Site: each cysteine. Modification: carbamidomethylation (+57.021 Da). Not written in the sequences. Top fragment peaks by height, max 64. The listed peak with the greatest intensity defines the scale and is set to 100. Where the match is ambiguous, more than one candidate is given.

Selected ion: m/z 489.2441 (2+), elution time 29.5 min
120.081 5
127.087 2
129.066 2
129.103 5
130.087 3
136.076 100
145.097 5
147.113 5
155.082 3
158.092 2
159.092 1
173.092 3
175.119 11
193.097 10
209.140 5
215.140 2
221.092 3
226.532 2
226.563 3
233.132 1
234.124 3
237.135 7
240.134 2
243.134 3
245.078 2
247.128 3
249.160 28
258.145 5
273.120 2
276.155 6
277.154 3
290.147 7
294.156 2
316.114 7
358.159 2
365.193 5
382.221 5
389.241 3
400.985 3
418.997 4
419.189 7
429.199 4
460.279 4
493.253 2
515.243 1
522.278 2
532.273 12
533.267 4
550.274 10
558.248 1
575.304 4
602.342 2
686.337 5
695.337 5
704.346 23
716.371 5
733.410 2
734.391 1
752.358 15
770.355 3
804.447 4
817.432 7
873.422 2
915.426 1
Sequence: NFNVDNVR, probability 0.60
Neutral mass: 976.474 Da
Matched peaks: imm. F = 120.081 | y1-NH3 = 158.092 | y1 = 175.119 | a2 = 234.124 | y6 = 716.371
Further peaks fit a co-eluting peptide: HVGAQGYGYLEDR (3+, m/z 488.90): b2 = 237.135 | y2 = 290.147 | b3 = 294.156 | b4 = 365.193 | y3 = 419.189 | b5 = 493.253 | y4 = 532.273 | b6 = 550.274 | y5 = 695.337 | y6 = 752.358 | b8 = 770.355 | y7 = 915.426

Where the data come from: Taxonomy: Fomitopsis pinicola. The digesting enzyme was trypsin. What were the spectra measured on? Orbitrap Exploris 480.